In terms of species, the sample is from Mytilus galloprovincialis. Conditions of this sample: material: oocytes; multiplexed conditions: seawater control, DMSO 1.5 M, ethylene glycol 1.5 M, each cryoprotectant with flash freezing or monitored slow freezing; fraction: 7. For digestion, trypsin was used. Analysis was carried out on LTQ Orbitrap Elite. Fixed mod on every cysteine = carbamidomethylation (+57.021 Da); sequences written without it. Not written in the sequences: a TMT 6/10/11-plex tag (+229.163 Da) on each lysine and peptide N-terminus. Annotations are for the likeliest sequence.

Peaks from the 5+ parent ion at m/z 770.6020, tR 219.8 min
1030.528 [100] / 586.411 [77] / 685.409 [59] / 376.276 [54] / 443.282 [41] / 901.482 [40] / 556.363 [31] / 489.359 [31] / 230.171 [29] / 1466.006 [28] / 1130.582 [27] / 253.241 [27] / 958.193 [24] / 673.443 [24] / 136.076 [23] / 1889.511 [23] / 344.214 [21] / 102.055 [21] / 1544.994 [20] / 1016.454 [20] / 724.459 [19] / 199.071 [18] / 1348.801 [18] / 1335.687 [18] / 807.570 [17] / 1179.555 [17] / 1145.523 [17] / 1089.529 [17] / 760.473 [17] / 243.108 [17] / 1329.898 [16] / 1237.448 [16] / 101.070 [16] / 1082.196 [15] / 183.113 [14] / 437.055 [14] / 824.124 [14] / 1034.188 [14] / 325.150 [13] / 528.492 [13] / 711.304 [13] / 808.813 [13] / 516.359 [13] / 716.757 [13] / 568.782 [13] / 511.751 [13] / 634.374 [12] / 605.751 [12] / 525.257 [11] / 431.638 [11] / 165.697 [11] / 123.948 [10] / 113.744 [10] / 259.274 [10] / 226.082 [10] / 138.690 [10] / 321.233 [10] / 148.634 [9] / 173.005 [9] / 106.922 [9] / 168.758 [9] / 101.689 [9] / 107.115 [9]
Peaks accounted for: 376.276 is y1 +K, 489.359 is y2 +L, 586.411 is y3 +P, 673.443 is y4 +S, 760.473 is y5 +S, 344.214 is b1 +N, 443.282 is b2 +V, 556.363 is b3 +L, 685.409 is b4 +E, 901.482 is b6 +SE, 1030.528 is b7 +E, 243.108 is int. NQ, 101.070 is imm. Q, 102.055 is imm. E, 136.076 is imm. Y, 230.171 is intact tag
Candidates: {"NVLESEEVNQVGSYVWSHLTNLMETSSPLK": "90%"}
Modifications: only the fixed ones; Elemental formula: C164[13C]8H272N40[15N]2O55S; Theoretical neutral mass: 3847.9708 Da; Matched intensity: 47%; Precursor neutral mass: 3847.974 Da; Order not shown by the fragments: S5-E6, V8-T25